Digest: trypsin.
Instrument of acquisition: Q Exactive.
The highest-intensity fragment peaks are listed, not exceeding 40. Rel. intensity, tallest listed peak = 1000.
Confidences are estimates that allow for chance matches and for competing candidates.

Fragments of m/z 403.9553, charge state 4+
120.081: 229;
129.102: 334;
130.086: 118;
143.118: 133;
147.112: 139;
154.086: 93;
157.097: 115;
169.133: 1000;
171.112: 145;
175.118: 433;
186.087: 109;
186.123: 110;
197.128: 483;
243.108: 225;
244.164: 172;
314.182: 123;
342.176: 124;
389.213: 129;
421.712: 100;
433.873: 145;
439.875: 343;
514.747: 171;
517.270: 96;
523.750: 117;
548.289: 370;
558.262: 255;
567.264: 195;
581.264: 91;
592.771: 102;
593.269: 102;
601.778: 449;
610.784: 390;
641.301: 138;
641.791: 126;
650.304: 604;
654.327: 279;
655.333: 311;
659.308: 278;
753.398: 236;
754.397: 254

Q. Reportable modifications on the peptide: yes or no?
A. No, none.

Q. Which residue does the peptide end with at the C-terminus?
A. R, arginine.

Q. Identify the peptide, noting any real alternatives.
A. VPVPSSGEEEDRRR
Probability correct: 0.99

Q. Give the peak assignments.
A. 169.133: a(2), 650.304: y(11)-H2O++, 197.128: b(2), 601.778: y(10)-H2O++, 175.118: y(1), 610.784: y(10)++, 439.875: y(11)+++, 659.308: y(11)++, 558.262: y(9)-H2O++, 567.264: y(9)++, 244.164: y(3)++, 514.747: y(8)-H2O++, 641.791: b(12)++, 523.750: y(8)++, 421.712: y(6)-H2O++
Likely also present: LGANVVHQGNAK, charge 3, m/z 403.22; its peaks: 147.112: y(1), 171.112: b(2), 389.213: y(4), 517.270: y(5), 654.327: y(6), 753.398: y(7)